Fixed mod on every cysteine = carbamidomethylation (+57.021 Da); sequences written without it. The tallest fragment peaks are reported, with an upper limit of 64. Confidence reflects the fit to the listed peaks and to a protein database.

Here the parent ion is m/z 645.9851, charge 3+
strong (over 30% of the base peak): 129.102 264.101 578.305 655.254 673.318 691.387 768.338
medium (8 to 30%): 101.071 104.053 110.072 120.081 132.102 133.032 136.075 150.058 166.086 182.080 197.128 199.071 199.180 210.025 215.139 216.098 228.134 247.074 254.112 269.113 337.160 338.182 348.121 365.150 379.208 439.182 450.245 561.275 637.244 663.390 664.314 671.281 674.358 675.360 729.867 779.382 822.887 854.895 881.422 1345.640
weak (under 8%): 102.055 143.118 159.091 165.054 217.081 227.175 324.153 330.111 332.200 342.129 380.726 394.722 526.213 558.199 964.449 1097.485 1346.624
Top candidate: IQHAQIPPEDSEIITNM
Est. probability: 99%
Modified residues: none
Cleavages seen: 10 of 16
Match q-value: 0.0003
Termini: one end was not made by the enzyme
Residues whose order the peaks leave open: I1-H3, P8-E12
Interpreted peaks:
m/z 101.071: immonium Q
m/z 102.055: immonium E
m/z 104.053: immonium M
m/z 110.072: immonium H
m/z 150.058: y1
m/z 197.128: int(IT-H2O)
m/z 199.071: int(SE-H2O)
m/z 199.180: int(II-CO)
m/z 215.139: int(IT)
m/z 216.098: int(TN)
m/z 217.081: int(SE)
m/z 227.175: int(II)
m/z 247.074: y2-NH3
m/z 264.101: y2
m/z 324.153: int(PPE)
m/z 337.160: int(QHA)
m/z 342.129: int(PED)
m/z 348.121: y3-NH3
m/z 365.150: y3
m/z 379.208: b3
m/z 394.722: b7^2+
m/z 439.182: int(PPED)
m/z 450.245: b4
m/z 526.213: int(PPEDS)
m/z 558.199: int(PEDSE)
m/z 561.275: b5-NH3
m/z 578.305: b5
m/z 655.254: int(PPEDSE)
m/z 663.390: a6
m/z 664.314: b12-H2O^2+
m/z 673.318: b12^2+
m/z 674.358: b6-NH3
m/z 691.387: b6
m/z 729.867: b13^2+
m/z 1345.640: b12

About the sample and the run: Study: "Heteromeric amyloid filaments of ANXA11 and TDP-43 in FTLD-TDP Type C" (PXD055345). Origin (species): Homo sapiens. Sample details: material: prefrontal cortex, sarkosyl-insoluble filament extract; clinical group: FTLD-TDP type C; extract: sarkosyl-insoluble, chymotrypsin digest; fraction: 2. Proteolysis: chymotrypsin. Acquisition details: instrument Q Exactive Plus, fragmentation HCD.